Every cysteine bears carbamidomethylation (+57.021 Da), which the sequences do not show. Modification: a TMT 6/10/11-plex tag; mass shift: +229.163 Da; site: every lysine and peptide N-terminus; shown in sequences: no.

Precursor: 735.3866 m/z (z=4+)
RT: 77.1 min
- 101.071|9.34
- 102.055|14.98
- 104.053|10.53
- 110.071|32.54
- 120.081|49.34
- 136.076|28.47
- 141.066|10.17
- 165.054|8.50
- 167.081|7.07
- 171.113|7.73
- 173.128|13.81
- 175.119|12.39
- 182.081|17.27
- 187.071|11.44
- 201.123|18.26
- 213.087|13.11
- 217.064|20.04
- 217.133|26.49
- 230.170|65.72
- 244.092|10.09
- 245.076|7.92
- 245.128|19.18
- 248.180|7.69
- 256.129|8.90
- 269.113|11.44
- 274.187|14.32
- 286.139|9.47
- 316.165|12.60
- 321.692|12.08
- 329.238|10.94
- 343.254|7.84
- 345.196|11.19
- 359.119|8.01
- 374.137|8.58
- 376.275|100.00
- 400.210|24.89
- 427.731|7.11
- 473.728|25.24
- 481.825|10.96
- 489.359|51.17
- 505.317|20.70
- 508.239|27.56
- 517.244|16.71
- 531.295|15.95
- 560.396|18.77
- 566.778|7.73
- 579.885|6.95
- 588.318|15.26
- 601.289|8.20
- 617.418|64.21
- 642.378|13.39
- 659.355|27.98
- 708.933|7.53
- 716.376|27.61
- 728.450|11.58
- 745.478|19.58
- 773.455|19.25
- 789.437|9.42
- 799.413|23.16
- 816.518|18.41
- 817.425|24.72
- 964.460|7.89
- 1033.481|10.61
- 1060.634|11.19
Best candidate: VSN[+0.9840]GAGTM[+15.9949]SVSLVADENPFAQGALK
Confidence: 95%
Competing matches: none
PTMs: deamidation on N3 and oxidation on M8 | Monoisotopic mass: 2937.5159 Da | Precursor mass error: +0.5 ppm | Share of listed intensity explained: 63% | Bonds covered: 14 of 24 | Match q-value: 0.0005 | Order taken from the database: S2-N3, S9-N17, P18-F19
Assigned peaks: immonium Q at 101.071 | immonium E at 102.055 | immonium M at 104.053 | immonium F at 120.081 | internal-VA at 171.113 | internal-SL-CO at 173.128 | internal-AD at 187.071 | internal-SL at 201.123 | internal-PF-CO at 217.133 | cleaved tag at 230.170 | internal-EN at 244.092 | internal-DE at 245.076 | internal-PF at 245.128 | internal-VAD at 286.139 | internal-PFA at 316.165 | b1 at 329.238 | internal-DEN at 359.119 | y1 at 376.275 | y2 at 489.359 | b3 at 531.295 | y3 at 560.396 | b4 at 588.318 | y4 at 617.418 | b5 at 659.355 | b6 at 716.376 | y5-NH3 at 728.450 | y5 at 745.478 | b7-H2O at 799.413 | y6 at 816.518 | b7 at 817.425 | b8 at 964.460 | b9-H2O at 1033.481 | y8 at 1060.634

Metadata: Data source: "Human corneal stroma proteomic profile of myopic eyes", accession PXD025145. Sample: Homo sapiens. Cross-sectional case-control study comparing the corneal stroma proteome of eyes with low versus high myopia, using lenticules removed during small incision lenticule extraction surgery. Nine eyes per group were pooled into three mixtures per group, labelled with TMT and analysed together in one multiplex split into fractions; key proteins were validated by PRM. Sample details: run type: fraction series; material: corneal stroma tissue (surgical lenticule); clinical group: myopia; tmt channels: low myopia (3 pools) and high myopia (3 pools); fraction: fraction 8. The proteins had been digested by trypsin. Recorded with HCD fragmentation (instrument: Q Exactive).